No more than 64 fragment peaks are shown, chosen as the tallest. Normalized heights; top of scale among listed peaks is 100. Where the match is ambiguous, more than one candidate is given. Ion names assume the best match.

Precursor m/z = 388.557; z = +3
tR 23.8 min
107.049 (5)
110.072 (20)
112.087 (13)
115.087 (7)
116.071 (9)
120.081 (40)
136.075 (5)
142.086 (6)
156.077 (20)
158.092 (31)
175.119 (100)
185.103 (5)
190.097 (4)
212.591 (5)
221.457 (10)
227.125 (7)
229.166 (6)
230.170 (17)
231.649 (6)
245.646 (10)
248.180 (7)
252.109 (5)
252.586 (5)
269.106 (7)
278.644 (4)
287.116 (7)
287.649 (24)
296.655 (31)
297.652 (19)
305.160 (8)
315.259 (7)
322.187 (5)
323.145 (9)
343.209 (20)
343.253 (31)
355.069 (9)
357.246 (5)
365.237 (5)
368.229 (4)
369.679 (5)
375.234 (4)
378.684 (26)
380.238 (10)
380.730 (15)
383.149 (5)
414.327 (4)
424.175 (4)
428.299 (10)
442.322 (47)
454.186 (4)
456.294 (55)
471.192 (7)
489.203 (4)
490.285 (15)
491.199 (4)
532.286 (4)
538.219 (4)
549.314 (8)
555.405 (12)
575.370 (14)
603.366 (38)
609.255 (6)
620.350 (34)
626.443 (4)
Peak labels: 110.07: imm(H) | 156.08: y(1) | 212.59: y(3) 2+ | 230.17: cleaved tag | 269.11: y(2)-H2O | 287.12: y(2) | 315.26: a(1) | 343.25: b(1) | 414.33: a(2) | 424.18: y(3) | 442.32: b(2) | 538.22: y(4) | 555.41: b(3) | 609.26: y(5) | 626.44: b(4)
Assignment: [TMT6plex]-IVIANHMH - 0.99
Modifications: a TMT 6/10/11-plex tag on the N-terminus; Elemental formula: C49[13C]4H87N14[15N]O12S; Monoisotopic mass: 1162.6484 Da; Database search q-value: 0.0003; Precursor neutral mass: 1162.649 Da; Cleavage: one end was not made by the enzyme

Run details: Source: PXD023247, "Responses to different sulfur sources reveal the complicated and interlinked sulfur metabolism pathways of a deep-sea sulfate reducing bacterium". The sample was obtained from Oceanidesulfovibrio marinus. The sample was digested using trypsin. The instrument in this experiment was Q Exactive Plus; ions were fragmented by HCD.